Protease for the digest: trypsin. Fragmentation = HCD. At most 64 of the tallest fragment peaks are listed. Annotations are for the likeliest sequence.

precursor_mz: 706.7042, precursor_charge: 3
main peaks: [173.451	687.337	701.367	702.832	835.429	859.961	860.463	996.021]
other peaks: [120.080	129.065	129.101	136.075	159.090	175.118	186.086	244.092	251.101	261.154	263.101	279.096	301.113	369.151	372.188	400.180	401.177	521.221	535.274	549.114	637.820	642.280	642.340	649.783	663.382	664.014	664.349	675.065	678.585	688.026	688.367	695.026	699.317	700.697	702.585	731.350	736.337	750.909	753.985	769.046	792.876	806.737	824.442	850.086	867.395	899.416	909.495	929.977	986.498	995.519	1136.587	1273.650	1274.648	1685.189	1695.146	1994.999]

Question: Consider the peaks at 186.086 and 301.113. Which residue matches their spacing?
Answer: Difference 115.027, in line with aspartate (D) (residue mass 115.027).

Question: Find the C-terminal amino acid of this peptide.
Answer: Lysine [K].

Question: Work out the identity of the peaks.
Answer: 860.46: y15(2+) iso1, 859.96: y15(2+), 996.02: y18(2+) iso1, 701.37: y12(2+), 835.43: y7, 995.52: y18(2+), 909.50: y16(2+), 120.08: immonium F, 129.10: y1-H2O, 824.44: y14(2+), 400.18: b5, 700.70: precursor-H2O(3+), 301.11: b4, 750.91: y13(2+), 688.37: y6, 129.07: b2, 261.15: y2, 535.27: b11(2+), 372.19: a5, 244.09: internal-AGD, 1274.65: y11 iso1, 1273.65: y11, 642.34: b13(2+), 986.50: b19(2+), 1136.59: y10, 186.09: b3, 664.01: y18(3+)

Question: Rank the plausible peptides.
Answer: GAGDVAFVKHSTIFENLANK (99%)